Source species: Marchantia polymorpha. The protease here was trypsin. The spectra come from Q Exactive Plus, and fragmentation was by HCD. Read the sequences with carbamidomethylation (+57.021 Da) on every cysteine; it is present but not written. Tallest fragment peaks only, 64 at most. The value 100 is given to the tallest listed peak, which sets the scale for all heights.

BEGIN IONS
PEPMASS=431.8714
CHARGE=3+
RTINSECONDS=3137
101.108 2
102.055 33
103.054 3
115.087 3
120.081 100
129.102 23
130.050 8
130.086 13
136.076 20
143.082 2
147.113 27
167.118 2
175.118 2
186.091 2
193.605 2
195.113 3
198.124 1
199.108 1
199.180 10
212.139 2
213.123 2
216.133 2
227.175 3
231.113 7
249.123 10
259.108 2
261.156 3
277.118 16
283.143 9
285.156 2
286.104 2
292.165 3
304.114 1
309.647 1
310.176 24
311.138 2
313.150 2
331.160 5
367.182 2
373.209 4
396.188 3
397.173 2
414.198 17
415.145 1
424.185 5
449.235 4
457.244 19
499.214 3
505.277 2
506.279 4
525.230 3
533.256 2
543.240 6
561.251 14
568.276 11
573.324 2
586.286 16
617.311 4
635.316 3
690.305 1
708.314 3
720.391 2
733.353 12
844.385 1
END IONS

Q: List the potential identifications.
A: KSDTEFEFYK
Confidence in the match: confident
Could also be: none

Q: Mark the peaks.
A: 120.081 imm(F), 102.055 imm(E), 147.113 y1, 310.176 y2, 129.102 y1-18, 136.076 imm(Y), 457.244 y3, 414.198 b4-18, 277.118 internal EF, 586.286 y4, 561.251 b5, 130.086 y1-17, 733.353 y5, 568.276 y4-18, 249.123 internal EF-28, 283.143 internal FY-28, 543.240 b5-18, 331.160 b3, 424.185 internal FEF, 292.165 y2-18, 708.314 b6, 259.108 internal EF-18, 367.182 y5^2, 216.133 b2, 533.256 a5, 101.108 a1, 311.138 internal FY, 286.104 internal SDT-18, 313.150 b3-18, 199.108 b2-17, 198.124 b2-18, 844.385 y6-18, 690.305 b6-18, 304.114 internal SDT

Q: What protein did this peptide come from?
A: 26S proteasome regulatory subunit 6B homolog (AXG93_3310s1180, A0A176W110), residues 406 to 415.